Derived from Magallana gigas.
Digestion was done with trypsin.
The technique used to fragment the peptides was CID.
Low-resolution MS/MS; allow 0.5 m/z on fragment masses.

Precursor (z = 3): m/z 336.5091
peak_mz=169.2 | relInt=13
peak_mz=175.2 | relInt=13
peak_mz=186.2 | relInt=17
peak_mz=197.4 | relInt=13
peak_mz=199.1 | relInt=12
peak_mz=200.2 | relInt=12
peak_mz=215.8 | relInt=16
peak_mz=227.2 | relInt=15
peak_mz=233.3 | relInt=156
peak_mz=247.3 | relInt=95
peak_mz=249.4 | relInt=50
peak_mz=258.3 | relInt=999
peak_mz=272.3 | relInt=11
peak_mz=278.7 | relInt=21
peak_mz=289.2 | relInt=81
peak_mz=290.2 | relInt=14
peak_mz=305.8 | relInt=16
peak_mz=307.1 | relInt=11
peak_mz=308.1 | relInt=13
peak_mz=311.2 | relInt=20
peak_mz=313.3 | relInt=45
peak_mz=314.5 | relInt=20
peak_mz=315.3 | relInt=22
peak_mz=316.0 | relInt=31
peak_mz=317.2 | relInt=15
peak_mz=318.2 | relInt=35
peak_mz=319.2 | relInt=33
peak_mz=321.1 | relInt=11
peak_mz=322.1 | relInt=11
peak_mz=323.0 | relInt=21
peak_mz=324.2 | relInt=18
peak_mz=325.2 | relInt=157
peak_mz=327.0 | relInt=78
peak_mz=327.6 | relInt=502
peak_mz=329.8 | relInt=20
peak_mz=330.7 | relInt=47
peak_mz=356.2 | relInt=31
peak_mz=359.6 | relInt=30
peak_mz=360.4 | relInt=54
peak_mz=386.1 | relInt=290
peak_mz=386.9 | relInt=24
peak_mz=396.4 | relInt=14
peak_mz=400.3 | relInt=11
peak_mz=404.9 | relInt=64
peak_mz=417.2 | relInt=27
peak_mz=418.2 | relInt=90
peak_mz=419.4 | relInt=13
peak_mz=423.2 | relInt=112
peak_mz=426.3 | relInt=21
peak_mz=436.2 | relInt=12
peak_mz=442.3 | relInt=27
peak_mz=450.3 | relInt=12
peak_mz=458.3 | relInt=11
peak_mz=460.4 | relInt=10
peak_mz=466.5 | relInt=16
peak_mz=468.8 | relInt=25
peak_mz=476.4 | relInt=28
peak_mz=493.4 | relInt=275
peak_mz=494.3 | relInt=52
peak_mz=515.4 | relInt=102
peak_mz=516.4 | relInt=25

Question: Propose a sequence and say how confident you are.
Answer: AQRHPENR - high

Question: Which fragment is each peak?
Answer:
289.2: y(2)
418.2: y(3)
515.4: y(4)
258.3: y(4)^2+
404.9: y(6)^2+
468.8: y(7)^2+
356.2: b(3)
493.4: b(4)
247.3: b(4)^2+
494.3: b(4) 13C
516.4: y(4) 13C